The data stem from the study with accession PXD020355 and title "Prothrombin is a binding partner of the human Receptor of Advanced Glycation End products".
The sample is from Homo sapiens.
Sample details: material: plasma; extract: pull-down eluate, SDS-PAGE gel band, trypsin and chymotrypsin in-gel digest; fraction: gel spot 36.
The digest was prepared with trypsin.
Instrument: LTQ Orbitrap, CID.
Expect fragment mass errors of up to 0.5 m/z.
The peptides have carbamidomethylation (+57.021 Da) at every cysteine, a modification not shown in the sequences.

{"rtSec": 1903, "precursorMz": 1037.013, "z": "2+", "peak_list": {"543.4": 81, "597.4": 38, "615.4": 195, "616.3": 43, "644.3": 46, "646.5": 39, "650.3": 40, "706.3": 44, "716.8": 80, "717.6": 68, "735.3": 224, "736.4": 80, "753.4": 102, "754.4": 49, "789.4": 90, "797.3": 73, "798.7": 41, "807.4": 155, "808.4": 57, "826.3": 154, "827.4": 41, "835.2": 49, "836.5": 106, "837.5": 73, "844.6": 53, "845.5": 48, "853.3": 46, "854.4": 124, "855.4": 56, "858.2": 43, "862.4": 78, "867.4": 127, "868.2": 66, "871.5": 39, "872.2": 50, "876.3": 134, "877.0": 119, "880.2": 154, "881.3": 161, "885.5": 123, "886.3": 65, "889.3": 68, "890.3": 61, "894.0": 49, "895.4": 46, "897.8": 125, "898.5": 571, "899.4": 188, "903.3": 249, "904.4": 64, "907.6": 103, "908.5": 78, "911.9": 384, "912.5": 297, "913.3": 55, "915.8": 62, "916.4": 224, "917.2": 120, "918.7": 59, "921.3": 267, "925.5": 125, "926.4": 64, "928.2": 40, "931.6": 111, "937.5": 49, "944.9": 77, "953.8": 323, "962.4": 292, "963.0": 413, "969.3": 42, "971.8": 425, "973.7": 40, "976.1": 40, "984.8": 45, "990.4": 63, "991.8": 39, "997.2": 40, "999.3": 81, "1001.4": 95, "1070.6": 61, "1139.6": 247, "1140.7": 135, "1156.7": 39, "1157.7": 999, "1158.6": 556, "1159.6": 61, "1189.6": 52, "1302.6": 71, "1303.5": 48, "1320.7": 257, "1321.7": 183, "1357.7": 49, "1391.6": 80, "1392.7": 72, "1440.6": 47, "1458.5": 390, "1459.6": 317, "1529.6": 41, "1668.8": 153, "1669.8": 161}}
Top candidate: TFTCTAAYPESKTPLTATL (99%)
Molecular formula: C92H145N21O31S
Source protein: Immunoglobulin heavy constant alpha 1 (IGHA1, P01876)
Protein positions: 201-219
Species: Homo sapiens
Neutral mass: 2072.011 Da
Specificity: one end was not made by the enzyme
Residues the ladder does not order: T1-T3, C4-A6, P9-E10, P14-L15, A17-T18
Peak assignments: 597.4 is y(6)-H2O, 615.4 is y(6), 616.3 is y(6) isotope, 735.3 is b(7)-H2O, 753.4 is b(7), 754.4 is b(7) isotope, 844.6 is y(8), 862.4 is y(16)++, 885.5 is b(16)++, 898.5 is b(8)-H2O, 899.4 is b(8)-H2O isotope, 916.4 is b(8), 931.6 is y(9), 971.8 is b(18)++, 1139.6 is y(11)-H2O, 1140.7 is y(11)-H2O isotope, 1157.7 is y(11), 1158.6 is y(11) isotope, 1302.6 is y(12)-H2O, 1303.5 is y(12)-H2O isotope, 1320.7 is y(12), 1321.7 is y(12) isotope, 1357.7 is b(12), 1391.6 is y(13), 1392.7 is y(13) isotope, 1440.6 is b(13)-H2O, 1458.5 is b(13), 1459.6 is b(13) isotope, 1668.8 is b(15), 1669.8 is b(15) isotope